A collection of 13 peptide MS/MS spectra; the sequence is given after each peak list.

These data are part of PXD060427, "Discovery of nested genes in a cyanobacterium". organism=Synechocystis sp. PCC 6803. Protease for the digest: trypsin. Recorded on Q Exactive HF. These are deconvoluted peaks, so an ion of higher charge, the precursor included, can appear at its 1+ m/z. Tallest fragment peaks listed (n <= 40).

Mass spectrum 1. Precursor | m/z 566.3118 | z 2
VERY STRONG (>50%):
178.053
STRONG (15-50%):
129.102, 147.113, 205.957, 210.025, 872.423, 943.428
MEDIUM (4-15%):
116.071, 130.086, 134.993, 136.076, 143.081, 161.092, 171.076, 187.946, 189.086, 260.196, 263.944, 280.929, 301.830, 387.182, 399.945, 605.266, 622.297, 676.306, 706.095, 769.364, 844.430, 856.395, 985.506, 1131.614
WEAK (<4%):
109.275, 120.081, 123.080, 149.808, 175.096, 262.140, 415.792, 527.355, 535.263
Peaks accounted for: 147.113 is y1+, 260.196 is y2+, 527.355 is y5+, 605.266 is b5+, 676.306 is b6+, 387.182 is b7++, 872.423 is b8+, 985.506 is b9+, 129.102 is y1-H2O+, 130.086 is y1-NH3+, 844.430 is a8+, 1131.614 is prec+, 120.081 is imm(F)
ID: FGREDAPVLK
Conf.: 99%
Modifications: none | Matched intensity: 29% | Bond coverage: 5 of 9 | Protein match: Tryptophan--tRNA ligase (trpS, P73655) | Protein's organism: Synechocystis sp.

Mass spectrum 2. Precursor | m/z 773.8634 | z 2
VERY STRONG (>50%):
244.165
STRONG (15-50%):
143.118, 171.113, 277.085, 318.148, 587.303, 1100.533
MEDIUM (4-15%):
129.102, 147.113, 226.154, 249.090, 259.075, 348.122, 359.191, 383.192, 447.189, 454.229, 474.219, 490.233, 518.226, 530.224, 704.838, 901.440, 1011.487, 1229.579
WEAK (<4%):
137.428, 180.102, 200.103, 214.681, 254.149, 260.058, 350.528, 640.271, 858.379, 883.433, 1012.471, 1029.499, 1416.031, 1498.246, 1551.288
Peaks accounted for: 147.113 is y1+, 244.165 is y2+, 359.191 is y3+, 474.219 is y4+, 587.303 is y5+, 901.440 is y7+, 1029.499 is y8+, 1100.533 is y9+, 1229.579 is y10+, 171.113 is b2+, 318.148 is b3+, 447.189 is b4+, 518.226 is b5+, 129.102 is y1-H2O+, 226.154 is y2-H2O+, 883.433 is y7-H2O+, 1011.487 is y8-H2O+, 1012.471 is y8-NH3+, 254.149 is b3-CH4SO+, 383.192 is b4-CH4SO+, 454.229 is b5-CH4SO+, 143.118 is a2+, 490.233 is a5+, 200.103 is int AQ, 249.090 is int M(ox)E-CO, 259.075 is int M(ox)E-H2O, 277.085 is int M(ox)E, 348.122 is int M(ox)EA, 530.224 is int WIDD
ID: GIM(ox)EAQQWIDDPK
Conf.: 99%
Modifications: oxidation on M3 | Matched intensity: 91% | Bond coverage: 10 of 12 | Protein match: Bicarbonate-binding protein CmpA (cmpA, Q55460) | Protein's organism: Synechocystis sp.

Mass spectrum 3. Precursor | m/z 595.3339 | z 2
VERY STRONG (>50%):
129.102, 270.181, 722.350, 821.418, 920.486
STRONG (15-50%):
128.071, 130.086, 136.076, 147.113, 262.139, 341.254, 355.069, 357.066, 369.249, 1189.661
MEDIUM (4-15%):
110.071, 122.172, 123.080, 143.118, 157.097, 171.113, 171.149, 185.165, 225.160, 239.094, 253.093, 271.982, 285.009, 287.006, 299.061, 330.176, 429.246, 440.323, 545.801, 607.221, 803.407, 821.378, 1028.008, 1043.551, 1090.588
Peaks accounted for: 147.113 is y1+, 262.139 is y2+, 722.350 is y6+, 821.418 is y7+, 920.486 is y8+, 1090.588 is y10+, 545.801 is y10++, 157.097 is b2+, 270.181 is b3+, 369.249 is b4+, 1043.551 is b10+, 130.086 is y1-NH3+, 803.407 is y7-H2O+, 129.102 is a2+, 341.254 is a4+, 1189.661 is prec+, 143.118 is int GI-CO, 171.113 is int GI, 330.176 is int SNK, 429.246 is int VSNK
ID: VGIVVSNKMDK
Conf.: 99%
Modifications: none | Matched intensity: 72% | Bond coverage: 7 of 10 | Protein match: Small ribosomal subunit protein uS17 (rpsQ, P73311) | Protein's organism: Synechocystis sp.

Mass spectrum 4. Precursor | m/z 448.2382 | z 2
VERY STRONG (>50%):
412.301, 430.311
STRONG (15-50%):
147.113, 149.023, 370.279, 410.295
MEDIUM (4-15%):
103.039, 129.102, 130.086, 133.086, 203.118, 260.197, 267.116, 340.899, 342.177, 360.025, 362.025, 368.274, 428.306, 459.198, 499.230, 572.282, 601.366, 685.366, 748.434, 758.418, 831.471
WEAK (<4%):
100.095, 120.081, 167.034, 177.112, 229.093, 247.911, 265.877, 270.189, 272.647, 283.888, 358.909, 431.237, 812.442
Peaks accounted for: 147.113 is y1+, 260.197 is y2+, 601.366 is y5+, 748.434 is y6+, 129.102 is y1-H2O+, 130.086 is y1-NH3+, 459.198 is b4-CH4SO+, 572.282 is b5-CH4SO+, 685.366 is b6-CH4SO+, 267.116 is a2+, 120.081 is imm(F)
ID: M(ox)FNNILK
Conf.: 99%
Modifications: oxidation on M1 | Matched intensity: 25% | Bond coverage: 4 of 6 | Protein match: NAD(P)H-quinone oxidoreductase subunit I (ndhI, P26525) | Protein's organism: Synechocystis sp.

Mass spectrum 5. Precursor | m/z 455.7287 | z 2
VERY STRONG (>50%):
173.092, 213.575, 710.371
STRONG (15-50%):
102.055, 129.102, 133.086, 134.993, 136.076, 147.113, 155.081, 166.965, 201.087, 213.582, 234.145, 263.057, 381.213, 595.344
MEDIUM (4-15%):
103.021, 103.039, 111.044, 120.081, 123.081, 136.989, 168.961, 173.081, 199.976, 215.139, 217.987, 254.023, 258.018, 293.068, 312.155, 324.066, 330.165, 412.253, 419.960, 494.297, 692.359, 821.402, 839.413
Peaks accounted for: 147.113 is y1+, 234.145 is y2+, 381.213 is y3+, 494.297 is y4+, 595.344 is y5+, 710.371 is y6+, 839.413 is y7+, 201.087 is b2+, 129.102 is y1-H2O+, 692.359 is y6-H2O+, 821.402 is y7-H2O+, 173.092 is a2+, 215.139 is int TI, 312.155 is int DTI-H2O, 330.165 is int DTI, 102.055 is imm(E), 120.081 is imm(F)
ID: AEDTIFSK
Conf.: 99%
Modifications: none | Matched intensity: 58% | Bond coverage: 7 of 7 | Protein match: Uncharacterized HIT-like protein slr1234 (slr1234, P73481) | Protein's organism: Synechocystis sp.

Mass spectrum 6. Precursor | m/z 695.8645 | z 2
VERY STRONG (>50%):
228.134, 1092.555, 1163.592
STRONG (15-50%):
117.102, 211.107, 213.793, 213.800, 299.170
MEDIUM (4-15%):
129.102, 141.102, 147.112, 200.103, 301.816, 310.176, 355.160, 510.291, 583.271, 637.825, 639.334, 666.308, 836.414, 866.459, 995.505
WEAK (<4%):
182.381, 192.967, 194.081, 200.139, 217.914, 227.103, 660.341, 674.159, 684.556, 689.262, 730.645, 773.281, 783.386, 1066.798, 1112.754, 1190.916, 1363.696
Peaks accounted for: 147.112 is y1+, 310.176 is y2+, 510.291 is y4+, 639.334 is y5+, 866.459 is y7+, 995.505 is y8+, 1092.555 is y9+, 1163.592 is y10+, 228.134 is b2+, 299.170 is b3+, 129.102 is y1-H2O+, 211.107 is b2-NH3+, 200.139 is a2+, 200.103 is int QA, 227.103 is int PE, 355.160 is int PEQ, 583.271 is int PEQVE
ID: VQAPEQVETVYK
Conf.: 99%
Modifications: none | Matched intensity: 66% | Bond coverage: 8 of 11 | Protein match: Glucose-6-phosphate isomerase (pgi, P52983) | Protein's organism: Synechocystis sp.

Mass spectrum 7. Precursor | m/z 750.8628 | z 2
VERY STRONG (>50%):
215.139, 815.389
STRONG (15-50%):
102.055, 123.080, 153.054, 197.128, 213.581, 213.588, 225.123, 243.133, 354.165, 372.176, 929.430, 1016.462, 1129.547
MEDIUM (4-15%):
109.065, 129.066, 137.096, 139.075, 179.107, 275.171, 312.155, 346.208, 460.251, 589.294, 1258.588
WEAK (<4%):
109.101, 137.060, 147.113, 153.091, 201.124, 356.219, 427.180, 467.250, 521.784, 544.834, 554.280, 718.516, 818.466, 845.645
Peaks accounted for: 147.113 is y1+, 275.171 is y3+, 346.208 is y4+, 460.251 is y5+, 589.294 is y6+, 815.389 is y8+, 929.430 is y9+, 1016.462 is y10+, 1129.547 is y11+, 1258.588 is y12+, 243.133 is b2+, 372.176 is b3+, 201.124 is y2-NH3+, 225.123 is b2-H2O+, 354.165 is b3-H2O+, 467.250 is b4-H2O+, 554.280 is b5-H2O+, 102.055 is a1+, 215.139 is a2+, 129.066 is int AG, 356.219 is int IEL
ID: EIELSNPEENAGAK
Conf.: 99%
Modifications: none | Matched intensity: 69% | Bond coverage: 10 of 13 | Protein match: Chaperonin GroEL 2 (groEL2, P22034) | Protein's organism: Synechocystis sp.

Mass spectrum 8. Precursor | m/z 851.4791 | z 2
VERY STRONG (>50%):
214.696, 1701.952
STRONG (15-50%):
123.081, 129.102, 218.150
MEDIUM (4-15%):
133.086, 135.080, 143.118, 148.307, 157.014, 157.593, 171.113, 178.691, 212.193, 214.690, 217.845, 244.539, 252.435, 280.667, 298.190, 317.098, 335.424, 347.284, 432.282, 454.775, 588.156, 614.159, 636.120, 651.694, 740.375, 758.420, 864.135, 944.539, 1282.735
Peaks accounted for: 218.150 is y2+, 432.282 is y4+, 944.539 is y9+, 1282.735 is y12+, 758.420 is b7+, 129.102 is y1-H2O+, 1701.952 is prec+
ID: KFGSPQIINDGITIAK
Conf.: 90%
Modifications: none | Matched intensity: 35% | Bond coverage: 4 of 15 | Protein match: Chaperonin GroEL 1 (groEL1, Q05972) | Protein's organism: Synechocystis sp.

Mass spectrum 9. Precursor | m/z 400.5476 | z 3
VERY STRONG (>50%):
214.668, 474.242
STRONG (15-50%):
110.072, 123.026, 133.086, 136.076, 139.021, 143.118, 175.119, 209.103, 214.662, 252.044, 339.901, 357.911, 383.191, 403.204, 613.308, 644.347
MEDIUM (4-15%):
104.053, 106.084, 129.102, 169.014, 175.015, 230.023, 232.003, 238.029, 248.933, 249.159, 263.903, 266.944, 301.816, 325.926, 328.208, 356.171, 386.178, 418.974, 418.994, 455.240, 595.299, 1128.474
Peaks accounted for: 175.119 is y1+, 403.204 is y3+, 474.242 is y4+, 644.347 is y6+, 209.103 is b2+, 356.171 is b3+, 455.240 is b4+, 613.308 is b6+, 386.178 is y3-NH3+, 595.299 is b6-H2O+, 110.072 is imm(H)
ID: HAFVTGIANNR
Conf.: 99%
Modifications: none | Matched intensity: 35% | Bond coverage: 8 of 10 | Protein match: Enoyl-[acyl-carrier-protein] reductase [NADH] FabI (fabI, P73016) | Protein's organism: Synechocystis sp.

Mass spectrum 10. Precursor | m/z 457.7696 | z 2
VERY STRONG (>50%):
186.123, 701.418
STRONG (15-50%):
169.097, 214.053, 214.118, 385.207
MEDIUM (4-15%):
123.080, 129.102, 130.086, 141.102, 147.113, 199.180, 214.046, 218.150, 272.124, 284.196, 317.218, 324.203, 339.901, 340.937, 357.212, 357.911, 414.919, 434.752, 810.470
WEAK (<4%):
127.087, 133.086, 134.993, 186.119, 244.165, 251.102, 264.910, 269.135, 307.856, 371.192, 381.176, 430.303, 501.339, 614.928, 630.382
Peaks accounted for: 147.113 is y1+, 218.150 is y2+, 317.218 is y3+, 430.303 is y4+, 501.339 is y5+, 630.382 is y6+, 701.418 is y7+, 214.118 is b2+, 129.102 is y1-H2O+, 130.086 is y1-NH3+, 186.123 is a2+, 272.124 is int AEA, 284.196 is int AIV, 371.192 is int VAEA, 385.207 is int AEAI
ID: NVAEAIVAK
Conf.: 99%
Modifications: none | Matched intensity: 61% | Bond coverage: 7 of 8 | Protein match: Elongation factor G 2 (fusB, P74228) | Protein's organism: Synechocystis sp.

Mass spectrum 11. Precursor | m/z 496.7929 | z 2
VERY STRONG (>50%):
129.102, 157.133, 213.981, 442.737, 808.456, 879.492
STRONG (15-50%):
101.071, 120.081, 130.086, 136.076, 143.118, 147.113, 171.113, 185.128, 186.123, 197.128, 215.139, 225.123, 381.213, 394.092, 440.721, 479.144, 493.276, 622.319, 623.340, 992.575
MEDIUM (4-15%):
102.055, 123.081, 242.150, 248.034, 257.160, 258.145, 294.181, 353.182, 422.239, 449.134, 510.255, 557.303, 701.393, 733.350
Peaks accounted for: 147.113 is y1+, 294.181 is y2+, 381.213 is y3+, 510.255 is y4+, 623.340 is y5+, 808.456 is y7+, 879.492 is y8+, 185.128 is b2+, 242.150 is b3+, 129.102 is y1-H2O+, 130.086 is y1-NH3+, 157.133 is a2+, 992.575 is prec+, 186.123 is int GK, 257.160 is int AGK, 102.055 is imm(E), 120.081 is imm(F)
ID: LAGKIESFK
Conf.: 99%
Modifications: none | Matched intensity: 59% | Bond coverage: 8 of 8 | Protein match: Chaperonin GroEL 2 (groEL2, P22034) | Protein's organism: Synechocystis sp.

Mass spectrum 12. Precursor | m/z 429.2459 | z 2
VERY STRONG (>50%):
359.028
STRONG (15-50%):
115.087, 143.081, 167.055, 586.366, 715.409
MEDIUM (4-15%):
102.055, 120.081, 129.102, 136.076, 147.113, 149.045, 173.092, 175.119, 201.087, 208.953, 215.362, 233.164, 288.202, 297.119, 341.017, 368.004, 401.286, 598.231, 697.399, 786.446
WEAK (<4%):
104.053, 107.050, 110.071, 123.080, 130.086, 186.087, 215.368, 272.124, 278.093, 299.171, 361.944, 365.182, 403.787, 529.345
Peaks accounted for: 175.119 is y1+, 288.202 is y2+, 401.286 is y3+, 529.345 is y4+, 586.366 is y5+, 715.409 is y6+, 786.446 is y7+, 143.081 is b2+, 272.124 is b3+, 697.399 is y6-H2O+, 115.087 is a2+, 173.092 is int AE-CO, 186.087 is int GQ, 201.087 is int AE, 299.171 is int GQI, 102.055 is imm(E)
ID: AAEGQILR
Conf.: 99%
Modifications: none | Matched intensity: 51% | Bond coverage: 7 of 7 | Protein match: ATP-dependent zinc metalloprotease FtsH 4 (ftsH4, P73437) | Protein's organism: Synechocystis sp.

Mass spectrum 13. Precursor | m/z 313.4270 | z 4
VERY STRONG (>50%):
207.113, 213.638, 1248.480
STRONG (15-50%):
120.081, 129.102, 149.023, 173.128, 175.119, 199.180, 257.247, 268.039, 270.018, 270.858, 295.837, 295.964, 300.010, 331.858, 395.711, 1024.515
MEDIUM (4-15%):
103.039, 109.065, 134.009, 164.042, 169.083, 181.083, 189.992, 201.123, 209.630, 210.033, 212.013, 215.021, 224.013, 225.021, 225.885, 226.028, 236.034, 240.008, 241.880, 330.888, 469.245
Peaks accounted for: 175.119 is y1+, 209.630 is y3++, 395.711 is y6++, 469.245 is y7++, 1024.515 is y8+, 199.180 is a2+, 120.081 is imm(F)
ID: LISFKDESRR
Conf.: 99%
Modifications: none | Matched intensity: 20% | Bond coverage: 5 of 9 | Protein match: Chaperonin GroEL 2 (groEL2, P22034) | Protein's organism: Synechocystis sp.